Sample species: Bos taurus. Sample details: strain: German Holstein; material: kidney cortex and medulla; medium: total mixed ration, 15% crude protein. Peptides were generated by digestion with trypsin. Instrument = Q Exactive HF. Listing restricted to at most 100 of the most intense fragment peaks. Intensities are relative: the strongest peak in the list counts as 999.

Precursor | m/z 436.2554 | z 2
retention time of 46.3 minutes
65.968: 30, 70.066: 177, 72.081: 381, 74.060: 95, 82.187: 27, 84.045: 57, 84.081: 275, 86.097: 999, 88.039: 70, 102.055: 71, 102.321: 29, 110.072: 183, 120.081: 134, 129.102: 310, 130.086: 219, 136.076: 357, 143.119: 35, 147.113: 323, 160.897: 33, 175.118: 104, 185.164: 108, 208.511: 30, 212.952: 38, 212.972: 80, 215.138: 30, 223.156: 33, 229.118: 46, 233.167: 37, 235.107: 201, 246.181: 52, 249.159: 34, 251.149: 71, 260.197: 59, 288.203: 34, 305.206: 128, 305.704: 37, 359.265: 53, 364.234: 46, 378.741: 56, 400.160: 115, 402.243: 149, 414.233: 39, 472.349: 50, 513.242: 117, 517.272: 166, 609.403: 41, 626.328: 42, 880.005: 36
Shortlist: {"DFHLIVK": "confident"}
Modifications: none
Explained intensity: 67%
Bond coverage: 6 of 6
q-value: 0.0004
Taxon: Bos taurus
Residues whose order the peaks leave open: none
Fragment assignments:
72.081 immonium V
84.081 immonium K-NH3
86.097 immonium L/I
88.039 a1+
110.072 immonium H
120.081 immonium F
129.102 y1-H2O+
130.086 y1-NH3+
147.113 y1+
223.156 internal-HL-CO
235.107 a2+
246.181 y2+
251.149 internal-HL
305.206 y5++
359.265 y3+
364.234 internal-HLI
378.741 y6++
400.160 b3+
472.349 y4+
513.242 b4+
609.403 y5+
626.328 b5+